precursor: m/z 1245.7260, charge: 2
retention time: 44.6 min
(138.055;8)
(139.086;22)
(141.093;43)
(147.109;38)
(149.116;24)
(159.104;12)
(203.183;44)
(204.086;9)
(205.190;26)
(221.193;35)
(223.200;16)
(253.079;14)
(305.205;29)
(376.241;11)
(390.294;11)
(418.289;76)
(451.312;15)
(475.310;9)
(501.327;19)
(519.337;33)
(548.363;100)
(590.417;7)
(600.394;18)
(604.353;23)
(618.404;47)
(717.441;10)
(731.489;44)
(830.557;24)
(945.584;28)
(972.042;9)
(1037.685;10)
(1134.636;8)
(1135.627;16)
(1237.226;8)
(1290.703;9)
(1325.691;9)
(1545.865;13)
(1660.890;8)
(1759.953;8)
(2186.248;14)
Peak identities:
390.294 → a1
418.289 → b1
451.312 → y1
501.327 → b2-H2O
519.337 → b2
548.363 → y2
590.417 → a3
600.394 → b3-H2O
618.404 → b3
731.489 → b4
830.557 → b5
945.584 → b6
972.042 → b12++
1037.685 → y4
1237.226 → prec-NH3++
1290.703 → b9
1545.865 → y8
1660.890 → y9
1759.953 → y10
Likeliest peptide: [iTRAQ8plex]-LTVLVDSEEYGK[iTRAQ8plex]PK[iTRAQ8plex]
Confidence: 0.99
Formula: C92[13C]21H188N25[15N]3O33
Monoisotopic mass: 2489.4509 Da
Precursor mass error: -5.4 ppm
Bonds covered: 10 of 13
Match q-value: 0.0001
From protein: Protein containing Polysaccharide lyase family 8, central (C7M84_023749, A0A3R7QLT7)
Protein's organism: Penaeus vannamei
Precursor neutral mass: 2489.437 Da
Stretches of unproven order: S7-E9, G11-K12

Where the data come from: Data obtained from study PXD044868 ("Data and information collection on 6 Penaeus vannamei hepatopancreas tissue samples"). The sample is from Penaeus vannamei. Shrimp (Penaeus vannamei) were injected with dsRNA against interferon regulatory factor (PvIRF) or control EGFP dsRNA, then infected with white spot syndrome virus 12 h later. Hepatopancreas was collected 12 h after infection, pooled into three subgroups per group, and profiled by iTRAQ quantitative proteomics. Experimental condition: material: hepatopancreas; treatment: white spot syndrome virus infection; time: 12 h post infection. The proteins were cleaved with trypsin. Run on Q Exactive HF.